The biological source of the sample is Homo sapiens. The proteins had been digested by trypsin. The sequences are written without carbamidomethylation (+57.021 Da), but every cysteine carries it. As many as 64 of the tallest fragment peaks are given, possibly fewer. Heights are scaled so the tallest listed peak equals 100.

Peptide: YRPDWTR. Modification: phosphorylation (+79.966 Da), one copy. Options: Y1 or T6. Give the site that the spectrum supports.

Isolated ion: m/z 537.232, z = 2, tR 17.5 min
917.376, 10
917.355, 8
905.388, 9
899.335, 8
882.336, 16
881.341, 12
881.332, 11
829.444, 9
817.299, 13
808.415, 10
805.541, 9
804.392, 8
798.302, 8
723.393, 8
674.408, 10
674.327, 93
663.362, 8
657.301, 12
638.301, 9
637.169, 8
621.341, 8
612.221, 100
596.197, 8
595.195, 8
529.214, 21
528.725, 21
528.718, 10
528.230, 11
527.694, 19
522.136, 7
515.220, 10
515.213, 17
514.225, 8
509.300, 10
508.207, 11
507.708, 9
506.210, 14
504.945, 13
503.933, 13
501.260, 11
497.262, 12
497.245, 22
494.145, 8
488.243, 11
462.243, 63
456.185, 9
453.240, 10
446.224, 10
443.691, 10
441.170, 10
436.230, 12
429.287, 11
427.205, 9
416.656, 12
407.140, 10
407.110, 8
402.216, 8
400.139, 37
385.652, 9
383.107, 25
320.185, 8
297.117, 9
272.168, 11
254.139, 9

The site of modification is Y1; the peptide is Y[+79.9663]RPDWTR. Looking at y3 at 462.243, b4 at 612.221 and y5 at 674.327, the match is with Y1, not with T6.

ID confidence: fairly confident
Ion assignments:
462.24,y3
674.33,y5
400.14,b2
612.22,b4
798.30,b5
899.34,b6
657.30,y5-NH3
383.11,b2-NH3
595.20,b4-NH3
881.33,b6-H2O
441.17,b6-H2O^2+
488.24,precursor-H3PO4^2+
528.23,precursor-H2O^2+
528.72,precursor-NH3^2+